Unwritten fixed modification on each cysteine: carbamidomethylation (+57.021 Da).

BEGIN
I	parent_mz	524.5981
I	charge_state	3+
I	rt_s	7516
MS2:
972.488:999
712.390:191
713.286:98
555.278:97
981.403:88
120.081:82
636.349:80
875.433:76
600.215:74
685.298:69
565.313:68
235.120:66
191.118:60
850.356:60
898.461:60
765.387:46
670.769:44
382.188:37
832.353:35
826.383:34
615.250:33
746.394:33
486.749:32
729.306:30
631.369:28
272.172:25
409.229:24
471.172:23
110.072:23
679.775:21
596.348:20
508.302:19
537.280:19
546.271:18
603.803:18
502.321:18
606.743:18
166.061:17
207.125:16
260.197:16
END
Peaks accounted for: 260.197 (y2 +LK), 502.321 (y4 +EL), 631.369 (y5 +E), 746.394 (y6 +D), 875.433 (y7 +E), 972.488 (y8 +P), 486.749 (y8++), 555.278 (y9++ +H), 603.803 (y10++ +P), 826.383 (b7), 546.271 (y9-H2O++), 191.118 (a2), 207.125 (int. PH-CO), 235.120 (int. PH), 382.188 (int. FPH), 471.172 (int. PEDE), 600.215 (int. PEDEE), 110.072 (immonium H), 120.081 (immonium F)
Interpretation: AFFPHPEDEELLK - 99%
Formula: C74H106N16O22; Monoisotopic mass: 1570.7668 Da; Precursor mass error: +3.6 ppm; Matched intensity: 62%; Backbone bonds with an ion: 8 of 12; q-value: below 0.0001; Protein match: p21-carboxy-terminal region-binding protein (BN1205_069240, B9Q8H2); Residues: 297-309; Protein's organism: Toxoplasma gondii; Measured neutral mass: 1570.772 Da; Order not shown by the fragments: A1-F3, E10-L11, L12-K13

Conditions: Organisms in this study: Homo sapiens and Toxoplasma gondii RH. Recorded for this sample: strain: RH AP2XII-1 mAID / AP2XI-2 mAID; material: infected human foreskin fibroblast cells; genotype: AP2XII-1 and AP2XI-2 conditional double knockdown (auxin-inducible degron); treatment: indole-3-acetic acid (AP2 depletion); time: 48 h; medium: DMEM with 10% fetal bovine serum. Proteolytic enzyme: trypsin. For these measurements the instrument was Q Exactive HF.